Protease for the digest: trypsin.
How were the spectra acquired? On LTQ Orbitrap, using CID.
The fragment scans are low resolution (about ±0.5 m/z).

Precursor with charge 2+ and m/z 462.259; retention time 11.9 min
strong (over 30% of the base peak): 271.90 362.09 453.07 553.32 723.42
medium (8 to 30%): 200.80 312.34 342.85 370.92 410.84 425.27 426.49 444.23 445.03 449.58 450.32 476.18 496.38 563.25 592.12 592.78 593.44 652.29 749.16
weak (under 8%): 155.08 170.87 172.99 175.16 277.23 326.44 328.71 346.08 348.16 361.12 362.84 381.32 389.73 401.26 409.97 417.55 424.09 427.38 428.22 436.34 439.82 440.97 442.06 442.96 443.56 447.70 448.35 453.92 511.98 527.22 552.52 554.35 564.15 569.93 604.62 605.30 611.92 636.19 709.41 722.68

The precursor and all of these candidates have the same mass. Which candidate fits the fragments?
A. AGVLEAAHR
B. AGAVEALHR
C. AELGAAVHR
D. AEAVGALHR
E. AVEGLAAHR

The answer is D.

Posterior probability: 99%
Peak identities:
175.16	y1
312.34	y2
425.27	y3
496.38	y4
553.32	y5
652.29	y6
723.42	y7
362.09	y7++
200.80	b2
271.90	b3
370.92	b4
428.22	b5
749.16	b8
172.99	a2
453.07	prec-H2O++
554.35	y5 iso1